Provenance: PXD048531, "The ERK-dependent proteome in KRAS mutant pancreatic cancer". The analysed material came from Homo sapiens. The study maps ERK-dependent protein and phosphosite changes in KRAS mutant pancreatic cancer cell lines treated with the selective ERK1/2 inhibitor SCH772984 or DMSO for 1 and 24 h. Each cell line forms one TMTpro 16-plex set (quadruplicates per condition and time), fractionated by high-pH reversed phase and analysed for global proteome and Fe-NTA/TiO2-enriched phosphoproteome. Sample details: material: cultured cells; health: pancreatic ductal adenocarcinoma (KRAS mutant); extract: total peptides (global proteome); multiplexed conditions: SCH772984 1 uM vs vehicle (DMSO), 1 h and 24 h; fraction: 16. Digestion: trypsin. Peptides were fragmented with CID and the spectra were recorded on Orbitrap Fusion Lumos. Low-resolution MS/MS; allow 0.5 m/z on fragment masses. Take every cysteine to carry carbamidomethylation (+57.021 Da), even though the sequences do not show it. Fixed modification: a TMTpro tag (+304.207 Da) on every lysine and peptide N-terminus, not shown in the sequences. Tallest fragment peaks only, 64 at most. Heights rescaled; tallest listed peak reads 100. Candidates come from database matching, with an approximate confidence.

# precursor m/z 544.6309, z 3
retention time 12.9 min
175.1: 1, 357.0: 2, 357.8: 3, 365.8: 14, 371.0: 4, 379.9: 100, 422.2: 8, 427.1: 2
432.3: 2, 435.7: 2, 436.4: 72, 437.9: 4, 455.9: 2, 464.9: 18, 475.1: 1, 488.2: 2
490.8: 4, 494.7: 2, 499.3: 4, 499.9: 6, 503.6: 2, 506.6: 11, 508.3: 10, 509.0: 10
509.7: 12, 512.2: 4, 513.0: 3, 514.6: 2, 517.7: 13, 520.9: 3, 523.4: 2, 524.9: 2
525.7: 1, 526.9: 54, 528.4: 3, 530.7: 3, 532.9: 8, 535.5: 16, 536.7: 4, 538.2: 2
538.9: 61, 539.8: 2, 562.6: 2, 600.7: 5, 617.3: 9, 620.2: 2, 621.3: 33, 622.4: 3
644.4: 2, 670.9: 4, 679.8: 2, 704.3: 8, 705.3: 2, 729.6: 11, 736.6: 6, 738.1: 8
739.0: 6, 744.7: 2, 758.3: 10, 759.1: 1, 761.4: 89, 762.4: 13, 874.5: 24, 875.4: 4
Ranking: {"TSQHLGSGQSAVR": 0.99}
Formula: C61[13C]7H115N21[15N]2O23; Monoisotopic mass: 1630.8712 Da; Share of listed intensity explained: 69%; Bond coverage: 8 of 12; Taxon: Homo sapiens; Observed mass: 1630.871 Da; Order not fixed by the main ion series: T1-Q3, S10-V12
What each peak is:
175.1: 1 unknown, 357.0: 2 unknown, 357.8: 3 unknown, 365.8: 14 unknown, 371.0: 4 unknown, 379.9: 100 b4(2+), 422.2: 8 unknown, 427.1: 2 unknown
432.3: 2 y4, 435.7: 2 unknown, 436.4: 72 b5(2+), 437.9: 4 y9(2+), 455.9: 2 unknown, 464.9: 18 b6(2+), 475.1: 1 unknown, 488.2: 2 unknown
490.8: 4 unknown, 494.7: 2 unknown, 499.3: 4 b7-H2O(2+), 499.9: 6 unknown, 503.6: 2 unknown, 506.6: 11 y10(2+), 508.3: 10 b7(2+), 509.0: 10 unknown
509.7: 12 unknown, 512.2: 4 unknown, 513.0: 3 unknown, 514.6: 2 unknown, 517.7: 13 unknown, 520.9: 3 unknown, 523.4: 2 unknown, 524.9: 2 unknown
525.7: 1 unknown, 526.9: 54 unknown, 528.4: 3 unknown, 530.7: 3 unknown, 532.9: 8 unknown, 535.5: 16 unknown, 536.7: 4 b8(2+), 538.2: 2 unknown
538.9: 61 p-H2O(3+), 539.8: 2 unknown, 562.6: 2 unknown, 600.7: 5 b9(2+), 617.3: 9 y6, 620.2: 2 unknown, 621.3: 33 b3, 622.4: 3 b3+i
644.4: 2 unknown, 670.9: 4 b11-H2O(2+), 679.8: 2 unknown, 704.3: 8 y7, 705.3: 2 y7+i, 729.6: 11 b12(2+), 736.6: 6 unknown, 738.1: 8 unknown
739.0: 6 unknown, 744.7: 2 unknown, 758.3: 10 b4, 759.1: 1 b4+i, 761.4: 89 y8, 762.4: 13 y8+i, 874.5: 24 y9, 875.4: 4 y9+i